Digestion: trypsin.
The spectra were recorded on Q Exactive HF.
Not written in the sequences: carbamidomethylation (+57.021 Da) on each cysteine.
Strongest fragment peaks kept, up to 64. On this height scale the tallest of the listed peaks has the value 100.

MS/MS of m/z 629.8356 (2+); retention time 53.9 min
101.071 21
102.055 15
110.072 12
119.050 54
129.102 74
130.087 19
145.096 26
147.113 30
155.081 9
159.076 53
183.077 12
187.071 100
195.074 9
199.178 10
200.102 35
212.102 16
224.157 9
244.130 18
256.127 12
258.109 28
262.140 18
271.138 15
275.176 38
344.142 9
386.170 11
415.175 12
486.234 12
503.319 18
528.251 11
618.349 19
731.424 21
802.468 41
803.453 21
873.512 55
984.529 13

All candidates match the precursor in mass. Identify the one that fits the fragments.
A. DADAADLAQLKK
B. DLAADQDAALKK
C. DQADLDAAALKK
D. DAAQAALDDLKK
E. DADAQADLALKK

Candidate D: DAAQAALDDLKK.

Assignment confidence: secure, 99%
Interpreted peaks: 147.113 -> y1; 503.319 -> y4; 618.349 -> y5; 731.424 -> y6; 802.468 -> y7; 873.512 -> y8; 187.071 -> b2; 258.109 -> b3; 386.170 -> b4; 528.251 -> b6; 129.102 -> y1-H2O; 130.087 -> y1-NH3; 984.529 -> y9-NH3; 159.076 -> a2; 200.102 -> internal-AQ; 101.071 -> imm(Q)